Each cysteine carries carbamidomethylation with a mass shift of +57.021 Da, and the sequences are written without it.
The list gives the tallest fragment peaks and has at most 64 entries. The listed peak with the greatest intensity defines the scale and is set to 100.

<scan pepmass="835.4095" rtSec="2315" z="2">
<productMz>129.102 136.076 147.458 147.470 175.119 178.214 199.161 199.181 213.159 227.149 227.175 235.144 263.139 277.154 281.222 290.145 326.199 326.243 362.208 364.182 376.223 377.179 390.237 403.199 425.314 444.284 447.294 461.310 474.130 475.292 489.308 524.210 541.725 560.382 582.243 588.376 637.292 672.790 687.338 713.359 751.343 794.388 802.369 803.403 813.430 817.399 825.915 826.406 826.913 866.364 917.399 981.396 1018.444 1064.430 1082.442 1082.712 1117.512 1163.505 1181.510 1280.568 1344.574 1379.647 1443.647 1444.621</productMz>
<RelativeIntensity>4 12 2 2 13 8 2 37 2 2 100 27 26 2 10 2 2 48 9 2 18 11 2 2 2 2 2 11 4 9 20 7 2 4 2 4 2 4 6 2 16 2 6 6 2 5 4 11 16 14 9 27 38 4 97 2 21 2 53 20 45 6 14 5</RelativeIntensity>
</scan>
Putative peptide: LLVYVTDDNLM[Oxidation]SDR
Confidence in the match: 0.99
Formula: C71H116N18O26S
Error: +0.9 ppm
Share of listed intensity explained: 92%
Identified fragments:
ion	m/z
b2	227.18
y9	1082.44
y10	1181.51
b3	326.24
y11	1344.57
y9-CH4SO	1018.44
a2	199.18
y8	981.40
VY-CO internal	235.14
VY internal	263.14
y10-CH4SO	1117.51
y11-CH4SO	1280.57
b4	489.31
LVY internal	376.22
y6	751.34
precursor-H2O^2 M+1	826.91
y12	1443.65
y7	866.36
y1	175.12
imm(Y)	136.08
precursor-H2O^2	826.41
a4	461.31
y3	377.18
y8-CH4SO	917.40
LVYV internal	475.29
VYV internal	362.21
y4	524.21
y6-CH4SO	687.34
y7-CH4SO	802.37
precursor-CH4SO^2	803.40
y12-CH4SO	1379.65
a5	560.38
y11^2	672.79
b5	588.38
y9-H2O	1064.43
LV internal	213.16
y10-H2O	1163.51
y5	637.29
y2	290.15
YVT internal	364.18
y9^2	541.73

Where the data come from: Sample details: run type: standard; material: synthetic tryptic peptide pool. For these measurements the instrument was Orbitrap Fusion ETD and fragmentation was done by HCD. Source: synthetic peptides.